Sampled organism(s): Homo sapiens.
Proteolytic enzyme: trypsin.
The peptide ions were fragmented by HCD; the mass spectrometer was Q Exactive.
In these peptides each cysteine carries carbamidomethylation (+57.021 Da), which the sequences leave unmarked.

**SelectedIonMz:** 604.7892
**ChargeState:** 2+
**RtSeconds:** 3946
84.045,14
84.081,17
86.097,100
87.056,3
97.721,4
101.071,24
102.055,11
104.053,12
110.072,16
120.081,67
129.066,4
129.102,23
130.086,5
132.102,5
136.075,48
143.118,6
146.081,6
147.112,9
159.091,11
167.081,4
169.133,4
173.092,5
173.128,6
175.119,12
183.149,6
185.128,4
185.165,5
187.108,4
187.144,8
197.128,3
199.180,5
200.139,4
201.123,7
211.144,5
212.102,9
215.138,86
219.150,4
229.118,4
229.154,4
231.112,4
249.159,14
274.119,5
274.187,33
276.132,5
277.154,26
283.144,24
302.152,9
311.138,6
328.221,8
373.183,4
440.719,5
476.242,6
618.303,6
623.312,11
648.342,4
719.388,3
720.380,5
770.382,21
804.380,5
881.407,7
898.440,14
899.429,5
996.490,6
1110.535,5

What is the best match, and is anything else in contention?
YFQFFSDVR
Reliability: firm, 99%

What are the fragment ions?
y(1) 175.12; y(2) 274.19; y(4) 476.24; y(5) 623.31; y(6) 770.38; y(7) 898.44; b(2) 311.14; y(7)-NH3 881.41; y(7)-H2O++ 440.72; a(2) 283.14; Imm-Q-NH3 84.05; Imm-Q 101.07; Imm-F 120.08; Imm-Y 136.08